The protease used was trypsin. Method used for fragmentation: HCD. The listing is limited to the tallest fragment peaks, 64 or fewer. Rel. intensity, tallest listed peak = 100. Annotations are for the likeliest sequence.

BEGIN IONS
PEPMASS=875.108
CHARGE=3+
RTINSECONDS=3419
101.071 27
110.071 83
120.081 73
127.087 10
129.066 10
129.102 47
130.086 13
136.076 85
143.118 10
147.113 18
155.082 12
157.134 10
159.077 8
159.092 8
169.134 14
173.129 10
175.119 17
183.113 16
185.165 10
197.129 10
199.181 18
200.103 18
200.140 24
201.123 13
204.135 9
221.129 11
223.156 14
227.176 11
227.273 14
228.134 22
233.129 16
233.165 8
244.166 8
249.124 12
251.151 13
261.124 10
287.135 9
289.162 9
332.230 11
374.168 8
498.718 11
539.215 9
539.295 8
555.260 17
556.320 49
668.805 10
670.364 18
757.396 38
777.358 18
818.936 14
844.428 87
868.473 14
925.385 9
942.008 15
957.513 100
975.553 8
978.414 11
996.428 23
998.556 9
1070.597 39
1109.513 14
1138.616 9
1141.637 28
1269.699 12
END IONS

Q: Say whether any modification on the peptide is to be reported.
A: None to report.

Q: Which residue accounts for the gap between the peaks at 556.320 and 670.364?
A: The gap equals 114.044 and corresponds to asparagine (N), which has a residue mass of 114.043.

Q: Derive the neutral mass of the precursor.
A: 2622.302 Da, where the mass equals 3 times (m/z − 1.00728).

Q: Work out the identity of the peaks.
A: {"y1 +R": 175.119, "y2 +N": 289.162, "y5 +PGL": 556.320, "y6 +N": 670.364, "y7 +S": 757.396, "y8 +S": 844.428, "y9 +I": 957.513, "y10 +I": 1070.597, "y11 +A": 1141.637, "y12 +Q": 1269.699, "b2 +FT": 249.124, "b9": 925.385, "b10 +A": 996.428, "b11 +L": 1109.513, "y5-NH3": 539.295, "b10-H2O": 978.414, "a2": 221.129, "int PG-CO": 127.087, "int PG": 155.082, "int TG": 159.077, "int LS-CO": 173.129, "int LS-H2O": 183.113, "int II-CO": 199.181, "int QA": 200.103, "int LN-CO": 200.140, "int LS": 201.123, "int II": 227.176, "int LN": 228.134, "int SQA": 287.135, "int SSQA": 374.168, "immonium Q": 101.071, "immonium F": 120.081}

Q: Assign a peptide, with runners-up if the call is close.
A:
1. FTGSETSSQALSSAQAIISSNPGLNR | 99%

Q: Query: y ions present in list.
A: y1, y2, y5, y6, y7, y8, y9, y10, y11 and y12.

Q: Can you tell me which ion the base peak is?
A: You are looking at y9 at m/z 957.513, which corresponds to the last 9 residues (ISSNPGLNR), charge 1+.

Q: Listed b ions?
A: b2, b9, b10 and b11.

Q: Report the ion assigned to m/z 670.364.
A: At m/z 670.364: y6, corresponding to the last 6 residues (NPGLNR), charge 1+.